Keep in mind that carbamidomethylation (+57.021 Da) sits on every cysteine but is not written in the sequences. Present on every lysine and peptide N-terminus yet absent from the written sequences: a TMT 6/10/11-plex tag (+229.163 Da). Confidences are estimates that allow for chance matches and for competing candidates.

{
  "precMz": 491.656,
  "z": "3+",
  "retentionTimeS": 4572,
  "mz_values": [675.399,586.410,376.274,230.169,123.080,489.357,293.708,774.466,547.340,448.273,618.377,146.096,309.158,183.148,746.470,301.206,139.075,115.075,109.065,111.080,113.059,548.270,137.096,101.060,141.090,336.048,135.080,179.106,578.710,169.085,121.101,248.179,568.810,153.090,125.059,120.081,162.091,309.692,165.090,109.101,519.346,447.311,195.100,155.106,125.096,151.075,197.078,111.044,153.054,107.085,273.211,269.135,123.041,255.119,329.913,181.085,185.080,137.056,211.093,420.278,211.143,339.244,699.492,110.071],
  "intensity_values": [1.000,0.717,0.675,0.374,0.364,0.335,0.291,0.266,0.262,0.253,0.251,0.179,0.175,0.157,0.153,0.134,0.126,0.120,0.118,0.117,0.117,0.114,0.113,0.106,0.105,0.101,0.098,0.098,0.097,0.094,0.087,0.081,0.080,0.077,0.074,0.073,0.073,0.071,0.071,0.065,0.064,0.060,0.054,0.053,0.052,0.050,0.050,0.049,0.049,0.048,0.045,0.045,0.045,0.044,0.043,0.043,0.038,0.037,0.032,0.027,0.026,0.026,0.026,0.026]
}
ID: AFVAGVLPLK
Match confidence: almost certain, 99%
Mods: only the fixed ones
Matched intensity: 58%
Species: Mus musculus
Residues the ladder does not order: none
Fragment matches:
120.081: Imm-F
183.148: int(LP-CO)
211.143: int(LP)
230.169: whole tag
273.211: a(1)+
293.708: y(3)++
301.206: b(1)+
376.274: y(1)+
420.278: a(2)+
448.273: b(2)+
489.357: y(2)+
519.346: a(3)+
547.340: b(3)+
586.410: y(3)+
618.377: b(4)+
675.399: b(5)+
699.492: y(4)+
746.470: a(6)+
774.466: b(6)+

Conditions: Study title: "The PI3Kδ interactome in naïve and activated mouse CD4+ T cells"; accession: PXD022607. Material from Mus musculus was analysed. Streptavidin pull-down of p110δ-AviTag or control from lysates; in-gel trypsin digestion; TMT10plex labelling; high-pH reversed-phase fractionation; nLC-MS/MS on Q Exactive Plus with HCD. Peptides were generated by digestion with trypsin. Instrument: Q Exactive Plus; fragmentation: HCD.